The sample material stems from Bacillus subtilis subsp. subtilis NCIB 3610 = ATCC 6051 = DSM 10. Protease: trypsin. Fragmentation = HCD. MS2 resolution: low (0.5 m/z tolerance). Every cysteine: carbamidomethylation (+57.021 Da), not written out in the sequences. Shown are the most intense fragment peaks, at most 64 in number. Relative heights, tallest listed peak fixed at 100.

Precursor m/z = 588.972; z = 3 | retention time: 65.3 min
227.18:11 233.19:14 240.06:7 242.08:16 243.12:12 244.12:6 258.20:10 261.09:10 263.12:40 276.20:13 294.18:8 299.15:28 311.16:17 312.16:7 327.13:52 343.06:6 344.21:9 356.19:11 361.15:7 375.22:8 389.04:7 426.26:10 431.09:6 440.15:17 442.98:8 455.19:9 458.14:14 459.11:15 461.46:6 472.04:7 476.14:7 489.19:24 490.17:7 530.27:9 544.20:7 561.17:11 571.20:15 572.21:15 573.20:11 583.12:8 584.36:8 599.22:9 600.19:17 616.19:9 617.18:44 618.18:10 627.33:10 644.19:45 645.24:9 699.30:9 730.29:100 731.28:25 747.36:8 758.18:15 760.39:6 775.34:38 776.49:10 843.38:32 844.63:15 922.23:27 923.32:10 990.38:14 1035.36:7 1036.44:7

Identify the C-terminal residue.
K (lysine).

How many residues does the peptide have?
The peptide is 15 residues long.

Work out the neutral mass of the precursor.
1763.894 Da, which is the difference m/z − 1.00728 multiplied by 3.

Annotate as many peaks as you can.
276.20 → y2+
375.22 → y3+
489.19 → y4+
617.18 → y5+
730.29 → y6+
843.38 → y7+
990.38 → y8+
561.17 → y9++
311.16 → b3+
458.14 → b4+
644.19 → b6+
775.34 → b7+
922.23 → b8+
1035.36 → b9+
599.22 → y5-H2O+
600.19 → y5-NH3+
440.15 → b4-H2O+
616.19 → a6+
490.17 → y4+ iso1
618.18 → y5+ iso1
645.24 → b6+ iso1
731.28 → y6+ iso1
776.49 → b7+ iso1
923.32 → b8+ iso1

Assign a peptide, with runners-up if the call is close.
{"NPVFDAMFILQNVEK": "secure"}

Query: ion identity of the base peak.
The m/z 730.29 peak is y6+, meaning the last 6 residues (LQNVEK), charge 1+.